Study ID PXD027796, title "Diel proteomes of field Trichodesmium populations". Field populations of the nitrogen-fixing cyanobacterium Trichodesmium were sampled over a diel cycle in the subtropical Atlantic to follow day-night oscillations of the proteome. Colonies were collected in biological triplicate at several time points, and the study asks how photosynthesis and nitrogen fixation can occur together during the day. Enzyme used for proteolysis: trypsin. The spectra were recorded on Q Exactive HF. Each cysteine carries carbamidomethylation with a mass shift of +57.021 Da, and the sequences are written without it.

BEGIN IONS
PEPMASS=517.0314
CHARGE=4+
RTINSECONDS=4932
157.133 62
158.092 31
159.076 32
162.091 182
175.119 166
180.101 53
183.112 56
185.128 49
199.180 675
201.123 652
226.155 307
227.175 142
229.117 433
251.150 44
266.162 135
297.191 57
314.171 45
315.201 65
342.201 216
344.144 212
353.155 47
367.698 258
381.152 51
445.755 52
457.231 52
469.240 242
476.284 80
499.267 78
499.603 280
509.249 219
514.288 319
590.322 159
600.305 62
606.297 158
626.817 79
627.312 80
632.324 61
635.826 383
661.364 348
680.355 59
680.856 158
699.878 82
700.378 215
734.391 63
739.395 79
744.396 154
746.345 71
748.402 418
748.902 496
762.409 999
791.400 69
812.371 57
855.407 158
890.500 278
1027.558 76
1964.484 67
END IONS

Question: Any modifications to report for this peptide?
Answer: No modifications to list.

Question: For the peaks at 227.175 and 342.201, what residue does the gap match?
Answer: Taking the difference yields 115.026, in agreement with aspartate (D), residue mass 115.027.

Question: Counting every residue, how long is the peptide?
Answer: 19 residues in total.

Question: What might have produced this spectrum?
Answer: ILDLDPKAGDHKTANTLSR (0.99)

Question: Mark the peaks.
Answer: 158.09 = y_1-NH3, 175.12 = y_1, 183.11 = internal LS-H2O, 199.18 = a_2, 201.12 = internal LS, 226.16 = internal PK, 227.18 = b_2, 229.12 = internal LD, 266.16 = internal HK, 297.19 = internal PKA, 342.20 = b_3, 344.14 = internal DLD, 381.15 = internal AGDH, 445.76 = y_8++, 457.23 = internal LDLD, 469.24 = internal PKAGD, 476.28 = y_4, 499.27 = y_14+++, 514.29 = y_9++, 590.32 = y_5, 600.31 = y_11++, 606.30 = internal PKAGDH, 626.82 = y_12-H2O++, 627.31 = y_12-NH3++, 635.83 = y_12++, 661.36 = y_6, 699.88 = y_13++, 739.40 = y_14-H2O++, 744.40 = y_7-H2O, 748.40 = y_14++, 748.90 = y_14++ isotope, 762.41 = y_7, 890.50 = y_8, 1027.56 = y_9

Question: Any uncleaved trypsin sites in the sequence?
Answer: Cleavage did not occur after K7 and K12; the total is 2.